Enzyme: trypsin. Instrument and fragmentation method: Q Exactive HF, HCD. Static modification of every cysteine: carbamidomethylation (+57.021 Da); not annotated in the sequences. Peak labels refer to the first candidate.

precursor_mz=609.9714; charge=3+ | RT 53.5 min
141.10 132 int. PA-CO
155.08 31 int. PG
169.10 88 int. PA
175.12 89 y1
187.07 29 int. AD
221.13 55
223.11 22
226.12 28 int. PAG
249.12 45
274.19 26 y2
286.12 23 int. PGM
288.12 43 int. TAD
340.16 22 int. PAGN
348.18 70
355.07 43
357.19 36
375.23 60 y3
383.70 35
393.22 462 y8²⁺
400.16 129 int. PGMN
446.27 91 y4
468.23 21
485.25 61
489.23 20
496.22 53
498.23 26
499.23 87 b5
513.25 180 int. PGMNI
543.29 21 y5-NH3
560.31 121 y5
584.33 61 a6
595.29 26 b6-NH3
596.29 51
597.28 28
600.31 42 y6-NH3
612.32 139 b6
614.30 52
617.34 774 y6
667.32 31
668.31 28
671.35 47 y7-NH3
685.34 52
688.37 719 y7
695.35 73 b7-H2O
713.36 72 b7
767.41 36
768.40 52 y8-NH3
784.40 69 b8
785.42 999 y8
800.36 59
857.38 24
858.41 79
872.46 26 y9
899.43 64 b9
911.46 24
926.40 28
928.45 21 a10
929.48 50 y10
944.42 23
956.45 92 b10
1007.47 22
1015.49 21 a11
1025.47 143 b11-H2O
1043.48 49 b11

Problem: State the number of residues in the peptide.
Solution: 19 residues long.

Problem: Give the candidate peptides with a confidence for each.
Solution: VPGMNITADGSPAGNATVR
How sure: near certain, 99%
Not ruled out: -

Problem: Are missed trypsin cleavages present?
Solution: It has none.

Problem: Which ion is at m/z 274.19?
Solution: What appears at m/z 274.19 is y2, namely the last 2 residues (VR), charge 1+.